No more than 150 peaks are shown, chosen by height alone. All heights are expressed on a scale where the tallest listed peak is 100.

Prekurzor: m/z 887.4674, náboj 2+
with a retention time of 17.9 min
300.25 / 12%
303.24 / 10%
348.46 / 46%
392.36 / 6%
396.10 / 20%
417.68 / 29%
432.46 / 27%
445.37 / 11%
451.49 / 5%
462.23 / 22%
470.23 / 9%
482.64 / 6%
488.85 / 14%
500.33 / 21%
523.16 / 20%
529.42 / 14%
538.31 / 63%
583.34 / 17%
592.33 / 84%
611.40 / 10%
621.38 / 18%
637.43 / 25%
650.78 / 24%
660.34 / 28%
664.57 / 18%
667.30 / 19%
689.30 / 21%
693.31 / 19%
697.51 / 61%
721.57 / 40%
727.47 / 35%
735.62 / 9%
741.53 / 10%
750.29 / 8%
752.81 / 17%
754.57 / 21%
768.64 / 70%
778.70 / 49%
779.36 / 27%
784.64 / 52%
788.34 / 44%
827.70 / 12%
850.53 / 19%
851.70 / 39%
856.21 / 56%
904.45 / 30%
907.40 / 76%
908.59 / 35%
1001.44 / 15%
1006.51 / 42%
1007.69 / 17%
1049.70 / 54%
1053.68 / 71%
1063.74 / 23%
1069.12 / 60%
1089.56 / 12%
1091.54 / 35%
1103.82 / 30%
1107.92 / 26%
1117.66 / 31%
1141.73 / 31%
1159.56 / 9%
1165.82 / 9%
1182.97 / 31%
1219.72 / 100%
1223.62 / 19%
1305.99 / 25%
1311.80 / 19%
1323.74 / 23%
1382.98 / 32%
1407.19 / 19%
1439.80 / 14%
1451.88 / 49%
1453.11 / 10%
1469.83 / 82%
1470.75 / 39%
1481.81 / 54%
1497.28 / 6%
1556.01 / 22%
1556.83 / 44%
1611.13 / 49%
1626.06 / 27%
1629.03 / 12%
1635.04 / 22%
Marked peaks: y_1+ = 451.49 | y_2+ = 538.31 | y_3+ = 667.30 | y_4+ = 768.64 | y_7+ = 1053.68 | y_9+ = 1311.80 | y_10+ = 1382.98 | b_1+ = 392.36 | b_3+ = 592.33 | b_4+ = 721.57 | b_6+ = 907.40 | b_7+ = 1006.51 | b_10+ = 1323.74 | y_5-NH3+ = 850.53 | b_2-H2O+ = 445.37 | b_8-H2O+ = 1089.56 | a_4+ = 693.31 | b_6+ iso1 = 908.59 | b_7+ iso1 = 1007.69
Peptide matches: {"[iTRAQ8plex]-SAEEGEVTESK[iTRAQ8plex]": 0.99}
PTMs: an iTRAQ 8-plex tag on the N-terminus and an iTRAQ 8-plex tag on K11
Elemental formula: C60[13C]14H124N18[15N]2O29
Calculated mass: 1772.9253 Da
Share of listed intensity explained: 27%
Source protein: Tankyrase 1 binding protein 1 (Tnks1bp1, D3ZF26)
Protein positions: 1642-1652
Order not fixed by the main ion series: G5-E6

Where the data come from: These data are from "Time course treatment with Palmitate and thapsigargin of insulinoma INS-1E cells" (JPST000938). The origin of the sample is Rattus rattus. The sample: material: INS-1E insulinoma cells; strain: INS-1E. enzyme=trypsin. The instrument was LTQ Orbitrap Velos, and the fragmentation method was CID. Fragment masses are of low resolution, good to about 0.5 m/z.